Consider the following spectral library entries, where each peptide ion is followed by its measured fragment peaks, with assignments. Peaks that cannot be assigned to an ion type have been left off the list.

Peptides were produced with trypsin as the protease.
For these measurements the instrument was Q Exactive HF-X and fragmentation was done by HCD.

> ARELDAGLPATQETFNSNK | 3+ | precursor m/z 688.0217
mz:120.082 int:2255 <F immonium>
mz:129.104 int:2095 <y1-H2O>
mz:147.115 int:1420 <y1>
mz:244.096 int:1034 <internal-DAG>
mz:270.148 int:990 <internal-PAT>
mz:357.182 int:1635 <internal-LDAG>
mz:585.311 int:913 <b5>
mz:609.799 int:2471 <y11-H2O^2>
mz:618.804 int:4351 <y11^2>
mz:710.357 int:1667 <y6>
mz:713.367 int:5018 <b7>
mz:798.457 int:4011 <a8>
mz:826.452 int:10000 <b8>
mz:839.400 int:2038 <y7>
mz:967.456 int:1128 <y8>
mz:994.546 int:922 <b10>
mz:1068.511 int:1657 <y9>
mz:1139.550 int:792 <y10>
mz:1236.598 int:1633 <y11>
Conf.: 0.99

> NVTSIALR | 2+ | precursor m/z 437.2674
mz:175.121 int:2395 <y1>
mz:186.126 int:7861 <a2>
mz:214.121 int:1558 <b2>
mz:298.143 int:8519 <b3-NH3>
mz:359.243 int:935 <y3>
mz:559.364 int:2301 <y5>
mz:660.411 int:10000 <y6>
Conf.: 0.95

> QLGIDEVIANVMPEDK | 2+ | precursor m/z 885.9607
mz:129.104 int:1171 <y1-H2O>
mz:147.115 int:1944 <y1>
mz:214.158 int:2899 <a2>
mz:242.153 int:2330 <b2>
mz:262.142 int:1154 <y2>
mz:286.143 int:1000 <internal-GID>
mz:299.176 int:1970 <b3>
mz:395.233 int:1103 <b4-NH3>
mz:488.241 int:7469 <y4>
mz:509.279 int:822 <b5-H2O>
mz:510.262 int:1276 <b5-NH3>
mz:619.283 int:2079 <y5>
mz:639.305 int:1378 <b6-NH3>
mz:738.378 int:1006 <b7-NH3>
mz:832.393 int:1059 <y7>
mz:868.477 int:779 <b8>
mz:876.956 int:2228 <p-H2O^2>
mz:903.434 int:2288 <y8>
mz:1016.523 int:2309 <y9>
mz:1115.588 int:1155 <y10>
mz:1244.643 int:790 <y11>
mz:1359.668 int:1817 <y12>
mz:1363.711 int:10000 <b13-NH3>
mz:1529.777 int:1378 <y14>
Conf.: 0.99

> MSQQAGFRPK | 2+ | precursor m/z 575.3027
mz:101.073 int:6118 <Q immonium>
mz:104.055 int:3384 <M immonium>
mz:120.083 int:1013 <F immonium>
mz:129.104 int:7709 <y1-H2O>
mz:130.088 int:2052 <y1-NH3>
mz:147.115 int:3628 <y1>
mz:191.087 int:1287 <a2>
mz:219.083 int:969 <b2>
mz:244.169 int:2126 <y2>
mz:257.129 int:938 <internal-QAG>
mz:329.132 int:2264 <b3-H2O>
mz:344.161 int:1252 <internal-SQQ>
mz:347.143 int:1314 <b3>
mz:400.272 int:1752 <y3>
mz:475.202 int:1384 <b4>
mz:509.781 int:3490 <y9^2>
mz:566.294 int:1390 <p-H2O^2>
mz:566.794 int:9409 <p-NH3^2>
mz:604.363 int:7365 <y5>
mz:675.402 int:10000 <y6>
mz:803.466 int:6680 <y7>
mz:906.435 int:1474 <b8>
Conf.: 0.99